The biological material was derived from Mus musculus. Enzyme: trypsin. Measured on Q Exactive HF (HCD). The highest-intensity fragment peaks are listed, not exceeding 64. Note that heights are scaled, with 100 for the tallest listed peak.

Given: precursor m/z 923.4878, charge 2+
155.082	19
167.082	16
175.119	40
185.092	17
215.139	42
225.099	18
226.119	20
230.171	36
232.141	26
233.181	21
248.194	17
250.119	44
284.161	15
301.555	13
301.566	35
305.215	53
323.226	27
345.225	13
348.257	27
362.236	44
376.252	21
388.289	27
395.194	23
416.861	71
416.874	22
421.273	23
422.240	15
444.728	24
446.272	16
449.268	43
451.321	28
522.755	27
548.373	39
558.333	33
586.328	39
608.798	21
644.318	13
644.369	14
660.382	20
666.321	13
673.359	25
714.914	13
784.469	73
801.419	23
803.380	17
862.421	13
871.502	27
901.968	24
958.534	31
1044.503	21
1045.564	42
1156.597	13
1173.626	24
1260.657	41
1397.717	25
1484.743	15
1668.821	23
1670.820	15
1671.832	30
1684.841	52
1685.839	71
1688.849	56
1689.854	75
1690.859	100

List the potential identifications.
(tmtpro)-GSHSQSSSPGALTLGR
Probability: 0.99

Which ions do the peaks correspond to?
[(175.119, "y1 +R"), (232.141, "y2 +G"), (345.225, "y3 +L"), (446.272, "y4 +T"), (784.469, "y8"), (871.502, "y9 +S"), (958.534, "y10 +S"), (1045.564, "y11 +S"), (1173.626, "y12 +Q"), (1260.657, "y13 +S"), (1397.717, "y14 +H"), (1484.743, "y15 +S"), (362.236, "b1 +(tmtpro)-G"), (449.268, "b2 +S"), (586.328, "b3 +H"), (673.359, "b4 +S"), (801.419, "b5 +Q"), (608.798, "b10 2+"), (644.318, "b11 2+ +A"), (1156.597, "y12-NH3"), (1044.503, "b8-H2O"), (522.755, "b8-H2O 2+"), (421.273, "a2"), (558.333, "a3"), (226.119, "PGA internal"), (305.215, "tag ion")]